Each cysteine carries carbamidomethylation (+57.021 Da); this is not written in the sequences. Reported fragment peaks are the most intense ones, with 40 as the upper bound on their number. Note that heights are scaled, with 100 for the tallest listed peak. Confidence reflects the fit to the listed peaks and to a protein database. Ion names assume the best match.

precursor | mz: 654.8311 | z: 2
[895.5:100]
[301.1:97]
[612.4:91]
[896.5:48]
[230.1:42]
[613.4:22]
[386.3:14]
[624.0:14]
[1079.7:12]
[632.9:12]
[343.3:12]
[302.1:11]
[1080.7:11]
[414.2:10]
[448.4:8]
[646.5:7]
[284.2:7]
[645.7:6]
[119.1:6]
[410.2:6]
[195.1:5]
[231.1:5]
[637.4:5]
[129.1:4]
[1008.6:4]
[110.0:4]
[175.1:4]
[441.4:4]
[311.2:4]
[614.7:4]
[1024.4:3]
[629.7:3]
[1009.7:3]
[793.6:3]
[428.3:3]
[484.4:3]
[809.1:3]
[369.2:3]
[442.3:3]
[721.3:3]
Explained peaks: y1 at 175.1 | b2 at 230.1 | b3-NH3 at 284.2 | b3 at 301.1 | y3 at 343.3 | a4 at 386.3 | b4 at 414.2 | y4-NH3 at 441.4 | y9++ at 448.4 | y6 at 612.4 | y6 M+1 at 613.4 | y9 at 895.5 | y9 M+1 at 896.5 | y10 at 1008.6 | y10 M+1 at 1009.7 | y11 at 1079.7
Putative peptide: TQAIPADPGDAPR
Posterior probability: 0.99
Theoretical neutral mass: 1307.6470 Da; Protein match: Uncharacterized protein (TGME49_212270, S8ETY6); Taxon: Toxoplasma gondii; Precursor neutral mass: 1307.648 Da; Order not fixed by the main ion series: T1-Q2, P5-D7, P8-D10, A11-P12

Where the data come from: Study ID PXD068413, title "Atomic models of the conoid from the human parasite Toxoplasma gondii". Sample: Toxoplasma gondii. Proteins were subjected to digestion with trypsin. Measured on Orbitrap Eclipse. Expect fragment mass errors of up to 0.5 m/z.